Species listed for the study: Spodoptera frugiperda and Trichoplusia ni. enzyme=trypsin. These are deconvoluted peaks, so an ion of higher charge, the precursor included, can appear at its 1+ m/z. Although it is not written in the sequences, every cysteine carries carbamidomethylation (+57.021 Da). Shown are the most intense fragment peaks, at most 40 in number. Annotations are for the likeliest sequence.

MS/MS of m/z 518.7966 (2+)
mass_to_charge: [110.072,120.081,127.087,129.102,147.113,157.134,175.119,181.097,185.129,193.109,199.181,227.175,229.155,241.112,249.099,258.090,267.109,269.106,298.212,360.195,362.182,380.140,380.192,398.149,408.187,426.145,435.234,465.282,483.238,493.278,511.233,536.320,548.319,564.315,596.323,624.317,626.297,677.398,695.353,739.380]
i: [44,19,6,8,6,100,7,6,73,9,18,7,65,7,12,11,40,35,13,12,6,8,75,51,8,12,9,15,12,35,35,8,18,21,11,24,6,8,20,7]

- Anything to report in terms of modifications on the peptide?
  No, there is none to report.

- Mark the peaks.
  immonium H at 110.072, a2+ at 157.134, b2+ at 185.129, y2+ at 229.155, b3+ at 298.212, y3+ at 360.195, internal-IEH-H2O at 362.182, internal-EHM-H2O at 380.140, internal-IEH at 380.192, internal-EHM at 398.149, internal-IIEH at 493.278, internal-IEHM at 511.233, y5+ at 626.297, b6+ at 677.398, y6+ at 739.380

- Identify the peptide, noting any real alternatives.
  LAIIEHMPL (98%)

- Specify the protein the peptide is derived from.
  Protein phosphatase PP2A regulatory subunit A (LOC118270367, A0A9R0D6C8, Spodoptera frugiperda), residues 423 to 431; it is shared, with other genes numbering 2.